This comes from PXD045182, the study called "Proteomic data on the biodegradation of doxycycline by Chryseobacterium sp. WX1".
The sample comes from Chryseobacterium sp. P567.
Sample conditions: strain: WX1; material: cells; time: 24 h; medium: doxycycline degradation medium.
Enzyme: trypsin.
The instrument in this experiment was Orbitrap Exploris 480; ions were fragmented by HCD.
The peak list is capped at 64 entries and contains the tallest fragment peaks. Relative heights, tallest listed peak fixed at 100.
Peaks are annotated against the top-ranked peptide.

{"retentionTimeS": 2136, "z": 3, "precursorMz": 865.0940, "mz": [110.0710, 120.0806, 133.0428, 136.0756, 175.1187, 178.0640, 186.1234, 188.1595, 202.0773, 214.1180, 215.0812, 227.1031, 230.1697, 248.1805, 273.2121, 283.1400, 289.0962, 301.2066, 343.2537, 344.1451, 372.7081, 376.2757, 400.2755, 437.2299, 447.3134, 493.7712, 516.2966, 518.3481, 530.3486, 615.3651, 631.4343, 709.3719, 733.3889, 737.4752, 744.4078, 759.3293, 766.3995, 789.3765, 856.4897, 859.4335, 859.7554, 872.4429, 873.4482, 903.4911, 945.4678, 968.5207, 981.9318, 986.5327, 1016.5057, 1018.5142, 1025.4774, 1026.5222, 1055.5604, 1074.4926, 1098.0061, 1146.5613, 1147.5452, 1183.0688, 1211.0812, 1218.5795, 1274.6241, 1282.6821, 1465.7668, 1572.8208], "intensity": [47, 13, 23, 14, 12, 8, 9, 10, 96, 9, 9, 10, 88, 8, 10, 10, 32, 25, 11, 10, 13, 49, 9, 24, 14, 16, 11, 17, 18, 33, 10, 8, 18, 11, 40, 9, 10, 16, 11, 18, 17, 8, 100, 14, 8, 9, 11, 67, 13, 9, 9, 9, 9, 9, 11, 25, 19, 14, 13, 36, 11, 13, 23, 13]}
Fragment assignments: y1 = 376.28 | y2 = 447.31 | y3 = 518.35 | y4 = 631.43 | y17²⁺ = 1025.48 | b1 = 301.21 | b2 = 400.28 | a1 = 273.21 | Imm-C(cam) = 133.04 | whole tag = 230.17
Shortlist:
* (tmt)-AVGSSANC(cam)AESMTVMNTIAAK(tmt) with a sodium ion in place of a proton (+21.982 Da) (unlocalised)	toss-up
Precursor neutral mass: 2592.260 Da